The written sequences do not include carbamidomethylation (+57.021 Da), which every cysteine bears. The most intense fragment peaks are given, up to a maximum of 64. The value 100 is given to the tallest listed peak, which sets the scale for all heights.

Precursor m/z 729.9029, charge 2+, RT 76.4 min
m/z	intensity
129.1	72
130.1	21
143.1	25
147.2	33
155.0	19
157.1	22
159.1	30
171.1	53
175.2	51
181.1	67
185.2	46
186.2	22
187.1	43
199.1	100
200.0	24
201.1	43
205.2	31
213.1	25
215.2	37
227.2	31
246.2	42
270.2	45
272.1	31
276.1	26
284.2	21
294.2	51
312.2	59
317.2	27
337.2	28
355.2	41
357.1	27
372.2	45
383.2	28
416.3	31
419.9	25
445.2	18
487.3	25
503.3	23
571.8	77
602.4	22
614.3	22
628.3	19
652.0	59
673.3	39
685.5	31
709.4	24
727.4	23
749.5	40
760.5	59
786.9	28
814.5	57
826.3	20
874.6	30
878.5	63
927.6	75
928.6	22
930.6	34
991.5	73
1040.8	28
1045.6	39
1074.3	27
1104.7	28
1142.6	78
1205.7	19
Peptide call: GVPTIIEM[Oxidation]VNLTR - 0.99
Elemental formula: C63H111N17O20S
Calculated monoisotopic mass: 1457.7912 Da
Mass error: +0.0 ppm
Intensity explained: 24%
Protein's organism: Mycolicibacterium smegmatis
Neutral mass: 1457.791 Da
Fragment matches:
175.2: y_1
276.1: y_2
503.3: y_4
602.4: y_5
749.5: y_6
878.5: y_7
991.5: y_8
1104.7: y_9
1205.7: y_10
652.0: y_11 2+
157.1: b_2
355.2: b_4
487.3: y_8-H2O 2+
337.2: b_4-H2O
129.1: a_2

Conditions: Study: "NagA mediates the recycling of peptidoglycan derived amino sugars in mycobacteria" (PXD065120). Material from Mycolicibacterium smegmatis was analysed. Conditions of this sample: material: whole cells; medium: Middlebrook 7H9; time: mid-exponential phase (OD600 0.8); genotype: wild type. Digestion enzyme: trypsin. Spectra were acquired on Orbitrap Fusion. Low-resolution MS/MS; allow 0.5 m/z on fragment masses.